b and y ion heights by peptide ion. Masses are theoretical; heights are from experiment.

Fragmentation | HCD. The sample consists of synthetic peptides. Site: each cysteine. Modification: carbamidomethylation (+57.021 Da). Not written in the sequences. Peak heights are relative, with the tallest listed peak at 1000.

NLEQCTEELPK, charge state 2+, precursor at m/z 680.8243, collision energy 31
244.1656 <1000> y2
1133.5143 <760> y9
228.1343 <730> b2
876.4131 <640> y7
1004.4717 <610> y8
357.1768 <500> b3
716.3825 <330> y6
357.2496 <190> y3
486.2922 <160> y4
615.3348 <150> y5
147.1128 <140> y1
485.2354 <60> b4
502.7395 <50> y8 2+
438.7102 <20> y7 2+
623.8029 <20> y10 2+
1246.5984 <20> y10
645.2661 <10> b5

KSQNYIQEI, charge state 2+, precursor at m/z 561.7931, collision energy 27
734.3832 <1000> b6
862.4418 <800> b7
621.2991 <630> b5
991.4843 <540> b8
132.1019 <490> y1
261.1445 <170> y2
367.6952 <150> b6 2+
389.2031 <150> y3
496.2458 <150> b8 2+
458.2358 <130> b4
311.1532 <120> b5 2+
431.7245 <80> b7 2+
344.1928 <60> b3
502.2871 <40> y4
216.1343 <20> b2

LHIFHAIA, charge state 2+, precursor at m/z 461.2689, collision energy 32
324.6844 <1000> b5 2+
251.1503 <530> b2
360.2030 <410> b6 2+
719.3987 <210> b6
648.3616 <200> b5
364.2343 <190> b3
203.1390 <130> y2
404.7269 <120> y7 2+
511.3027 <120> b4
411.2350 <70> y4
671.3875 <60> y6
558.3035 <40> y5
416.7451 <20> b7 2+
808.4464 <20> y7

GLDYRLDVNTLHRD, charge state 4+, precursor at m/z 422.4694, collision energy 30
427.2048 <1000> y3
540.2889 <440> y4
506.2549 <350> y12 3+
641.3365 <320> y5
467.9126 <250> y11 3+
171.1128 <170> b2
755.3795 <160> y6
290.1459 <140> y2
321.1719 <120> y5 2+
214.1060 <110> y3 2+
378.1934 <110> y6 2+
134.0448 <100> y1
270.6481 <80> y4 2+
427.7276 <70> y7 2+
286.1397 <40> b3

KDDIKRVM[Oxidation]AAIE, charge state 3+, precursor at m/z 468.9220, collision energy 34
148.0604 <1000> y1
572.8108 <510> b10 2+
537.2922 <130> b9 2+
359.1561 <120> b3
629.3528 <110> b11 2+
261.1445 <100> y2
244.1292 <50> b2
523.8050 <50> y9 2+
501.7737 <40> b8 2+
472.2402 <20> b4
1144.6143 <10> b10

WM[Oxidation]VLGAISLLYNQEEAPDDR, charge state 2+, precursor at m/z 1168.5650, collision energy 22
502.2256 <1000> y4
1236.5127 <660> y10
1549.7129 <570> y13
787.4171 <500> b7
1349.5968 <460> y11
573.2627 <450> y5
1073.4495 <400> y9
1100.6173 <350> b10
1834.9044 <280> b16
1790.8556 <260> y16
1662.7970 <250> y14
987.5332 <240> b9
674.3331 <220> b6
433.1904 <210> b3
546.2745 <200> b4
334.1220 <150> b2
874.4492 <150> b8
1462.6809 <150> y12
702.3053 <140> y6
831.3479 <130> y7
290.1459 <120> y2
959.4065 <120> y8
1903.9396 <120> y17
1263.6805 <70> b11
1763.8673 <70> b15
175.1190 <60> y1
1634.8247 <60> b14

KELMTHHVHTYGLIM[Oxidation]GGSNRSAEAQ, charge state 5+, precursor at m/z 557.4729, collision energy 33
147.0764 <1000> y1
774.3930 <660> b13 2+
717.8510 <410> b12 2+
218.1135 <270> y2
557.2847 <260> b9 2+
830.9351 <180> b14 2+
478.9031 <120> b12 3+
516.5978 <100> b13 3+
603.3171 <70> b5
856.0812 <70> b23 3+
607.8086 <60> b10 2+
689.3403 <60> b11 2+
439.2211 <40> b7 2+
740.3760 <40> b6
976.5033 <40> b8
258.1448 <30> b2
371.2289 <30> b3
502.2694 <30> b4
554.2925 <30> b14 3+
622.3114 <30> b16 3+
904.4528 <30> b15 2+
488.7553 <20> b8 2+
789.3879 <20> b21 3+
813.0670 <20> b22 3+
862.4013 <20> y8
877.4349 <20> b7
459.8959 <10> b11 3+
1113.5623 <10> b9

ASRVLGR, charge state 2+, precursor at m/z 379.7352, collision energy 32
444.2929 <1000> y4
175.1190 <760> y1
345.2245 <720> y3
584.3515 <420> b6
315.1775 <410> b3
232.1404 <360> y2
527.3300 <290> b5
159.0764 <250> b2
414.2459 <180> b4
300.7007 <140> y5 2+
344.2166 <130> y6 2+

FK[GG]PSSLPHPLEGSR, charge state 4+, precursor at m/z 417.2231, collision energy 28
658.3519 <1000> y6
446.7354 <520> y8 2+
426.2263 <390> y12 3+
590.3094 <250> y11 2+
329.6796 <200> y6 2+
638.8359 <180> y12 2+
892.4636 <170> y8
398.2090 <130> y7 2+
661.3304 <130> b5
546.7935 <110> y10 2+
390.2136 <100> b2
448.2150 <100> y4
319.1725 <90> y3
561.2991 <70> y5
795.4108 <50> y7
195.6104 <40> b2 2+
503.2774 <40> y9 2+
175.1190 <30> y1
506.9390 <30> y13 3+
574.2984 <20> b4
298.1594 <10> y8 3+
774.4145 <10> b6